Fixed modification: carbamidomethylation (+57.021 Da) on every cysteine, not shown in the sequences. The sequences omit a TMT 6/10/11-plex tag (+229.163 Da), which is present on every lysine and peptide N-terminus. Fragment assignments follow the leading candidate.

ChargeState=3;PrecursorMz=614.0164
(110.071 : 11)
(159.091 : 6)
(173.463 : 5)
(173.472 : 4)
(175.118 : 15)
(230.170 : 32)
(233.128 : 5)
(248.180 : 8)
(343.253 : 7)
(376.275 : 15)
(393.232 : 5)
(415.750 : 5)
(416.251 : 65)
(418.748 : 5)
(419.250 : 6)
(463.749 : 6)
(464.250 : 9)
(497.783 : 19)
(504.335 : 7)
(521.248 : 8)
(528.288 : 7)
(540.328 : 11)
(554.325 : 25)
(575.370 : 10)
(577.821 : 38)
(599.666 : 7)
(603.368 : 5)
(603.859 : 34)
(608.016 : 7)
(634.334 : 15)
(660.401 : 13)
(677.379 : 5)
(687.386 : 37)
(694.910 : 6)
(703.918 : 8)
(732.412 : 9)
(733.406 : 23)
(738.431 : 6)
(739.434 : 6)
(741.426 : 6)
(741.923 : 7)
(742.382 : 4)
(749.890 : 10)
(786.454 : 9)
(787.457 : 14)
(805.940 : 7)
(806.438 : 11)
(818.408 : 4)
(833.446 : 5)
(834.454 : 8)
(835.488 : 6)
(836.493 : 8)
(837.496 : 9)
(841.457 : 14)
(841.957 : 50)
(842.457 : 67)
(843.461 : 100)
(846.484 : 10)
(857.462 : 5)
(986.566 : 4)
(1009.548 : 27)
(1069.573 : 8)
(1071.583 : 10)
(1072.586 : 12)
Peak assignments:
y1 175.118
whole tag 230.170
b3^2 416.251
b4^2 497.783
y4 521.248
b5^2 554.325
b6^2 603.859
precursor-18^3 608.016
y5 634.334
b7^2 660.401
b8-18^2 694.910
b8^2 703.918
y10-18^2 732.412
y6 733.406
y10^2 741.426
y10^2 13C 741.923
y7 846.484
y8 1009.548
Best candidate: EKDYIVLSCVR
Conf.: 99%
Mods: only the fixed ones; Elemental formula: C76[13C]8H140N18[15N]2O23S; Error: -3.1 ppm; Bond coverage: 8 of 10; Source protein: Eliminates the production of nonsense-containing-like protein (CTHT_0062910, G0SE91); Species: Chaetomium thermophilum; Observed mass: 1839.027 Da; Order not shown by the fragments: K2-D3, C9-V10

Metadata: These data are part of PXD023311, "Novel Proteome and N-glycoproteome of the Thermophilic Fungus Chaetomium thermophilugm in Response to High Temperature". Sample organism: Thermochaetoides thermophila. Sample conditions: strain: CGMCC 3.17990; material: mycelium; medium: CCM medium; time: 3 days growth; temperature: 30, 50 and 55 °C mixed in one TMT set; fraction: 9. Proteins were subjected to digestion with trypsin. For these measurements the instrument was Q Exactive Plus and fragmentation was done by HCD.